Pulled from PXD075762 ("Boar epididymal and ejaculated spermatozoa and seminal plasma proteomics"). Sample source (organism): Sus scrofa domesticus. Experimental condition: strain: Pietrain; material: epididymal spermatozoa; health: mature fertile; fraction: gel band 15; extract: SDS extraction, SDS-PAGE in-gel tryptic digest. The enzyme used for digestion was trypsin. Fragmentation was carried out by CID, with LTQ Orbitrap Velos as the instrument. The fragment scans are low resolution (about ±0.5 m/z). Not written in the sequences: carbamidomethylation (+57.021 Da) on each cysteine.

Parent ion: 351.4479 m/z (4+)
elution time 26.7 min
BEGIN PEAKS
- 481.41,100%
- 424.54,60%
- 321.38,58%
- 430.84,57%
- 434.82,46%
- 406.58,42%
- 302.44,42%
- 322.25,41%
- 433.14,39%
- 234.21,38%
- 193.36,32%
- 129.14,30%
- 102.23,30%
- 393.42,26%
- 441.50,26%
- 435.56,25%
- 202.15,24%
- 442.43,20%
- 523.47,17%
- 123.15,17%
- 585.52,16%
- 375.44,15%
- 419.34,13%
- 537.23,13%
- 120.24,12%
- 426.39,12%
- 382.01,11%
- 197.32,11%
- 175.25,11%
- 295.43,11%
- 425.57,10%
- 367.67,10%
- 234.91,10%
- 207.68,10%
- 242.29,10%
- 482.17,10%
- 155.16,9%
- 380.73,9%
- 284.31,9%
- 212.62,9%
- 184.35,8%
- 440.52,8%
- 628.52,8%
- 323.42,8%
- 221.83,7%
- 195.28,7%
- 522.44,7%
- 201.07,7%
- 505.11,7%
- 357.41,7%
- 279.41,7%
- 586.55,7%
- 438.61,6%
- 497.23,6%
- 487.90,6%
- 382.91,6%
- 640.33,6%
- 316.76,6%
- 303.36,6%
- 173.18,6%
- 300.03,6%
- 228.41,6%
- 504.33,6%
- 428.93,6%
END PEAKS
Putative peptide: LKAEPDKVEAFR
Confidence: 0.99
Elemental formula: C63H103N17O19; Theoretical neutral mass: 1401.7616 Da; Precursor mass error: +0.6 ppm; Cleavages seen: 7 of 11; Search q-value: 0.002; Protein match: Phosphoglycerate kinase 2 (PGK2, Q6RI85); Precursor neutral mass: 1401.762 Da; Order not fixed by the main ion series: A3-E4, D6-V8, A10-F11
Assigned peaks: 120.24: Imm-F; 175.25: y1; 197.32: y3(2+); 221.83: b4(2+); 242.29: b2; 295.43: b3-18; 321.38: y8(3+); 375.44: y6(2+) or y3-18; 393.42: y3; 430.84: y11(3+); 433.14: y7(2+); 441.50: b8(2+); 481.41: y8(2+); 504.33: y4-18